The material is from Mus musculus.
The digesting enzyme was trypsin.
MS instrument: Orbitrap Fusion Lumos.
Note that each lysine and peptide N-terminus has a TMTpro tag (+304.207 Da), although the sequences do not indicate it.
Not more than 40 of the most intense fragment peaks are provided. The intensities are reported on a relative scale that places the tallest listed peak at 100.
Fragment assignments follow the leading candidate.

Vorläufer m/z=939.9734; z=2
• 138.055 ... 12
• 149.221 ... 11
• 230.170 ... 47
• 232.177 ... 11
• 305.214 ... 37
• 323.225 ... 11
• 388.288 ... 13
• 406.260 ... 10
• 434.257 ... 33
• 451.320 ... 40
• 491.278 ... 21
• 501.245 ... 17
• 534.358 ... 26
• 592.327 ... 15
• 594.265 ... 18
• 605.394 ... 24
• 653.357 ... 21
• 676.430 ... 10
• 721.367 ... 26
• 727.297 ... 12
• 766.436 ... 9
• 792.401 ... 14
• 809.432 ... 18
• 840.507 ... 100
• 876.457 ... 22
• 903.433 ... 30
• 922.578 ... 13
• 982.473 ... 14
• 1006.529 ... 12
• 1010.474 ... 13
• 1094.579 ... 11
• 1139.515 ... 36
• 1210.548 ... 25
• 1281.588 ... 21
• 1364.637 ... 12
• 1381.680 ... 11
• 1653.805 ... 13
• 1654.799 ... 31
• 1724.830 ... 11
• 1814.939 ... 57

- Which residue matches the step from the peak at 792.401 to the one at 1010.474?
  The gap is 218.073, which matches tryptophan (W) with dioxidation, residue mass 218.069.

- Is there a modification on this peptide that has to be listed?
  Yep: dioxidation on W6 and oxidation on M10.

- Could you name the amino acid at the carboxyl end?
  The residue is lysine (K).

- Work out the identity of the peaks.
  - intact tag, 305.214
- a1, 406.260
- b1, 434.257
- y1, 451.320
- b2, 491.278
- y2-CH4SO, 534.358
- b3, 592.327
- y3-CH4SO, 605.394
- y4-CH4SO, 676.430
- b4, 721.367
- b5, 792.401
- a6, 982.473
- b6, 1010.474
- y7-CH4SO, 1094.579
- b7, 1139.515
- b8, 1210.548
- b9, 1281.588

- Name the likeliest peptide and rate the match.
  EGTEAW[+31.9898]EAAM[+15.9949]K [high, 90%]

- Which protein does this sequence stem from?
  Cytoplasmic dynein 1 heavy chain 1 (Dync1h1, Q9JHU4), residues 539 to 549.

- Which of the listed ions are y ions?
  y1.

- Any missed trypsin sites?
  None were missed.

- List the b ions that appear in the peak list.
  b1, b2, b3, b4, b5, b6, b7, b8 and b9.